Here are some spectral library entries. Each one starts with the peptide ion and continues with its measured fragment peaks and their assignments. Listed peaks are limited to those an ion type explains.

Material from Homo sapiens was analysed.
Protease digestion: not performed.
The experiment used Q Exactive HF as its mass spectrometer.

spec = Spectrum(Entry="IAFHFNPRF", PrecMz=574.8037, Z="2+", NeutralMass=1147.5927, mz=[86.097, 87.055, 110.071, 120.081, 157.133, 185.128, 257.140, 285.133, 356.170, 402.211, 409.206, 419.238, 482.738, 483.249, 516.251, 533.283, 680.351, 817.404, 964.480], intensity=[100, 4, 71, 69, 14, 19, 9, 21, 8, 8, 30, 11, 7, 5, 6, 24, 49, 19, 5], label=["imm(L/I)", "imm(N)", "imm(H)", "imm(F)", "a2", "b2", "FH-CO internal", "FH internal", "AFH internal", "y3-NH3", "y6(2+)", "y3", "y7(2+)", "b8-H2O(2+)", "y4-NH3", "y4", "y5", "y6", "y7"])
P(correct): 0.99